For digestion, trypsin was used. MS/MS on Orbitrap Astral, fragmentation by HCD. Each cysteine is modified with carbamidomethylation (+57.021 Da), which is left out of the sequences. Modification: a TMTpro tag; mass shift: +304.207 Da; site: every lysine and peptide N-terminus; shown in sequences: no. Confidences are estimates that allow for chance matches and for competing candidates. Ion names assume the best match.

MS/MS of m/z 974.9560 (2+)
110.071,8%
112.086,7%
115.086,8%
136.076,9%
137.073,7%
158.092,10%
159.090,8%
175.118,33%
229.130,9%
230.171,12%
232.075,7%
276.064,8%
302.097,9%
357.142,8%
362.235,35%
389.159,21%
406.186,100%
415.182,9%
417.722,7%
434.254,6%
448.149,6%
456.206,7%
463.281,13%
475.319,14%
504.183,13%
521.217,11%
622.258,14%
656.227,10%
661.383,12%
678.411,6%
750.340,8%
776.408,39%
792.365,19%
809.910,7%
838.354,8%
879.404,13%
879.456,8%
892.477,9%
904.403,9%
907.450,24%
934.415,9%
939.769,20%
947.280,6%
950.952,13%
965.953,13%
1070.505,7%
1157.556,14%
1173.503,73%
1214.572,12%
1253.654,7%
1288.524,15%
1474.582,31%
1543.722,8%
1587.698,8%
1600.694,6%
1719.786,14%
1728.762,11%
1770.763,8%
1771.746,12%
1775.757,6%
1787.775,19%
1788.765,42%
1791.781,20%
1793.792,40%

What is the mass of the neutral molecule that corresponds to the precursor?
Applying (m/z − 1.00728) × 2 yields 1947.897 Da.

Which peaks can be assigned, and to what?
immonium R-NH3 at 112.086, immonium Y at 136.076, y1-NH3 at 158.092, y1 at 175.118, y2-NH3 at 229.130, int CA at 232.075, int DC at 276.064, int GED at 302.097, b1 at 362.235, y3-NH3 at 389.159, y3 at 406.186, int LGED at 415.182, int TDCA at 448.149, b2 at 475.319, y4-NH3 at 504.183, y4 at 521.217, y5 at 622.258, b4 at 661.383, b5 at 776.408, y7 at 792.365, y8 at 879.404, a6 at 879.456, b6 at 907.450, p-H2O 2+ at 965.953, b7 at 1070.505, b8 at 1157.556, y10 at 1173.503, b9 at 1214.572, y11 at 1288.524, y13 at 1474.582, b12 at 1543.722, y14 at 1587.698

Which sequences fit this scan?
GLGEDMYSGITDCAR
Estimated confidence: very high, 99%
Also possible: -

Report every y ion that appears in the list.
y1, y3, y4, y5, y7, y8, y10, y11, y13 and y14.

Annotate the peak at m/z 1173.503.
The peak at m/z 1173.503 is assigned to y10, which represents the last 10 residues (MYSGITDCAR), charge 1+.